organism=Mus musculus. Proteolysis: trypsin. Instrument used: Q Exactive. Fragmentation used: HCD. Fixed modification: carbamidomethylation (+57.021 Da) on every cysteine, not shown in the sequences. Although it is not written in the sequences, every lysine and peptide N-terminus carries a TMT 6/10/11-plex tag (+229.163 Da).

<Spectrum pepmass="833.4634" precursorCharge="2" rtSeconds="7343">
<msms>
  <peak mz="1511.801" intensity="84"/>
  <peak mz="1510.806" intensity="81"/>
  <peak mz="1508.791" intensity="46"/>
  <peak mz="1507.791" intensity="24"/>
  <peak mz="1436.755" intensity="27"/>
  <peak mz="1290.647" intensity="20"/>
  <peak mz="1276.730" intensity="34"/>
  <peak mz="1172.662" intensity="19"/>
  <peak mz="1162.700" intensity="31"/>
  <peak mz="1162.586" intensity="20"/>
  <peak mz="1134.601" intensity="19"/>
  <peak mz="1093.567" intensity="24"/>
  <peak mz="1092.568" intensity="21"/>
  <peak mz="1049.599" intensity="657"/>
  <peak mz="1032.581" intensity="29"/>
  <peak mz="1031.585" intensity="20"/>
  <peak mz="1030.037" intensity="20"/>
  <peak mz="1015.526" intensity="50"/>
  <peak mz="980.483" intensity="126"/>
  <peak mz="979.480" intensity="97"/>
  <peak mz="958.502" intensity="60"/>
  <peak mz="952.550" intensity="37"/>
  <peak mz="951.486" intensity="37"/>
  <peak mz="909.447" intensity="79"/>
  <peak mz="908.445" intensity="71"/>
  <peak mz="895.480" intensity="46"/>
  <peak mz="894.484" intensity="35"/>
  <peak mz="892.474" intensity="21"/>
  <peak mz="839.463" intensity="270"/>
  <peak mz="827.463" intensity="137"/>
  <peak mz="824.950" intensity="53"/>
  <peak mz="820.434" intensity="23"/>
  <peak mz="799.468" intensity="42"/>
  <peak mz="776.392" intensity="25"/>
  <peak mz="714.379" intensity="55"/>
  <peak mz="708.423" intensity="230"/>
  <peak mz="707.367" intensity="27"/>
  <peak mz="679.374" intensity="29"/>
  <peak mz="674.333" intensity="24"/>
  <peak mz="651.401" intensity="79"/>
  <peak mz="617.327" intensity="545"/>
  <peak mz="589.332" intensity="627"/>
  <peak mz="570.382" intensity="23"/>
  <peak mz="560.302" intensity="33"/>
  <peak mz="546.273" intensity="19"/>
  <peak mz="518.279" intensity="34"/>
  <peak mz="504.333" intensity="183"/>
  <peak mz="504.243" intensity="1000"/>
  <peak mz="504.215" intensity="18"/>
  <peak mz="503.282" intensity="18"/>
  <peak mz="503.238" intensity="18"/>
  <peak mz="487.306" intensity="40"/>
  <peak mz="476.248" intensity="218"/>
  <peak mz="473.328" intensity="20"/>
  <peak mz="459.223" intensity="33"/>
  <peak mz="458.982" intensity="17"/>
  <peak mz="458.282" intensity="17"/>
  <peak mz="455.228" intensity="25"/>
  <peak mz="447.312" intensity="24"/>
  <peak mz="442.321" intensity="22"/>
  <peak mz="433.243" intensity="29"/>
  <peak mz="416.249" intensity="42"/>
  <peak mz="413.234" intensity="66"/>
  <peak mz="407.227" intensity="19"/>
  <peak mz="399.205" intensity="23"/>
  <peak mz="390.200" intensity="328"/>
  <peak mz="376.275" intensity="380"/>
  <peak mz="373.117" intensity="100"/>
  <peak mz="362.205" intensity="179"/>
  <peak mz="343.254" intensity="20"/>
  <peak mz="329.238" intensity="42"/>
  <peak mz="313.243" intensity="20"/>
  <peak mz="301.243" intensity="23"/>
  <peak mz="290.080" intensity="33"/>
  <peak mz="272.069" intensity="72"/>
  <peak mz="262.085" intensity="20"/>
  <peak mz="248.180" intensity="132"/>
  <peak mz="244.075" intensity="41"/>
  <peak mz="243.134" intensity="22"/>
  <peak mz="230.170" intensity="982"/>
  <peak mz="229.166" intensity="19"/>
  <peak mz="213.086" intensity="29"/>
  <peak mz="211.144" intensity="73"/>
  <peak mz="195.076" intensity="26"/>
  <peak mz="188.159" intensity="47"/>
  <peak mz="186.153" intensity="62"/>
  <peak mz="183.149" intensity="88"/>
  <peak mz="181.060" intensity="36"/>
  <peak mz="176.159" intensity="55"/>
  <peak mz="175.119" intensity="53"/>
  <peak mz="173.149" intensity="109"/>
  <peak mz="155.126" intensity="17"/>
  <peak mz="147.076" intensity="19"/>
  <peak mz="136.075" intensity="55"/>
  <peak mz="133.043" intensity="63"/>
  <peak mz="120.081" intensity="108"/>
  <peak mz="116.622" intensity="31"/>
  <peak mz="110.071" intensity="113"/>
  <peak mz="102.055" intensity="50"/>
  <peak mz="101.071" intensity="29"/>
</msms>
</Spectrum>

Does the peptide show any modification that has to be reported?
Modifications to report: none.

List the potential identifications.
CNIPIMGFQK [99%]

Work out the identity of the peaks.
y1 at 376.275; y2 at 504.333; y3 at 651.401; y4 at 708.423; y5 at 839.463; y6 at 952.550; y7 at 1049.599; y9 at 1276.730; b1 at 390.200; b2 at 504.243; b3 at 617.327; b4 at 714.379; b5 at 827.463; b6 at 958.502; b7 at 1015.526; b8 at 1162.586; b9 at 1290.647; y2-NH3 at 487.306; y7-NH3 at 1032.581; a1 at 362.205; a2 at 476.248; a3 at 589.332; a5 at 799.468; a8 at 1134.601; parent-NH3++ at 824.950; int IP-CO at 183.149; int IP at 211.144; int PIMG at 399.205; int PIMGF at 546.273; int PIMGFQ at 674.333; imm Q at 101.071; imm F at 120.081; imm C(cam) at 133.043; tag ion at 230.170

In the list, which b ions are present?
b1, b2, b3, b4, b5, b6, b7, b8 and b9.

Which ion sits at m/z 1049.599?
m/z 1049.599: y7, the last 7 residues (PIMGFQK), charge 1+.

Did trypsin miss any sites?
No missed sites.

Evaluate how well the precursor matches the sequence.
The calculated m/z equals 833.4647; accordingly, the error equals -1.5 ppm.